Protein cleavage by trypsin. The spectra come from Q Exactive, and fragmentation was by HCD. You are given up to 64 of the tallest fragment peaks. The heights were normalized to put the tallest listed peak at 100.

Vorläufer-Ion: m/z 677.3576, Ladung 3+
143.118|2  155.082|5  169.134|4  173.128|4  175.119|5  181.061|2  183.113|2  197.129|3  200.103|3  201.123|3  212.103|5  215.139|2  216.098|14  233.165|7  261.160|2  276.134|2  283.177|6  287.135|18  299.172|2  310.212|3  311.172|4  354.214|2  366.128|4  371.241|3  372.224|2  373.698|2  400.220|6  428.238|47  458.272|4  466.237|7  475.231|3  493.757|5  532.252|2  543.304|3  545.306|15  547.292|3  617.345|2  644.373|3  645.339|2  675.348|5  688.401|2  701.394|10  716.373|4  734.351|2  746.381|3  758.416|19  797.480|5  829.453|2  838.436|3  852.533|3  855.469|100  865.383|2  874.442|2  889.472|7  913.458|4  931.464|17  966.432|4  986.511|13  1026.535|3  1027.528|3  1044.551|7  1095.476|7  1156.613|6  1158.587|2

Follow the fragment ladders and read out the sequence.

For precursor m/z 677.3576 and charge 3+: neutral mass 2029.051 Da.

y series, read from the C-terminus, beginning at water plus a proton (19.018):
y1 175.119: +156.101 = R
y3 371.241: +196.122 = maybe P + V; order not shown
y4 458.272: +87.031 = S
y5 545.306: +87.034 = S
y6 644.373: +99.067 = V
y7 701.394: +57.021 = G
y8 758.416: +57.022 = G
y9 855.469: +97.053 = P
y10 986.511: +131.042 = M
y12 1156.613: +170.102 = maybe A + V, or G + L/I; order not shown
From the last y ion to the whole peptide (MH+): 873.45 = an unassigned stretch

b ladder as read from the N-terminus, with a proton (1.007) as the base:
b2 216.098: +215.091 = maybe N + T, or Q + S; order not shown
b3 287.135: +71.037 = A
b4 400.220: +113.085 = L/I
b5 547.292: +147.072 = F
b? 675.348: +128.056 = maybe Q, or A + G; order not shown
b? 746.381: +71.033 = A
b? 874.442: +128.061 = Q
b? 931.464: +57.022 = G
b? 1044.551: +113.087 = L/I

From these steps alone: [215.091]ALF[128.056]AQGLMPGGVSS[196.122]R. Each L may be isoleucine.

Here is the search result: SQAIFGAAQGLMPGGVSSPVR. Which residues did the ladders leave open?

Gap 215.091 -> SQ (215.091)
Gap 128.056 -> GA (128.059)
Gap 196.122 -> PV (196.121)
Peptide mass: 2029.041 Da (calculated).

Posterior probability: 99%
Interpreted peaks:
- y9, 855.469
- y9^2, 428.238
- y8, 758.416
- b3, 287.135
- b10, 931.464
- y5, 545.306
- b2, 216.098
- y10, 986.511
- y7, 701.394
- b11, 1044.551
- int. IF-CO, 233.165
- y12, 1156.613
- b4, 400.220
- y1, 175.119
- int. PG, 155.082
- y10^2, 493.757
- b7, 675.348
- int. PGG, 212.103
- int. PV-CO, 169.134
- int. PGGV, 311.172
- y4, 458.272
- b10-H2O, 913.458
- b8, 746.381
- b5, 547.292
- y3, 371.241
- y9-NH3, 838.436
- int. PV, 197.129
- y6, 644.373
- int. QA, 200.103
- b11-NH3, 1027.528
- b11-H2O, 1026.535
- a4, 372.224
- int. IF, 261.160
- b9, 874.442
- int. QGL, 299.172
- int. FGA, 276.134
- y3-NH3, 354.214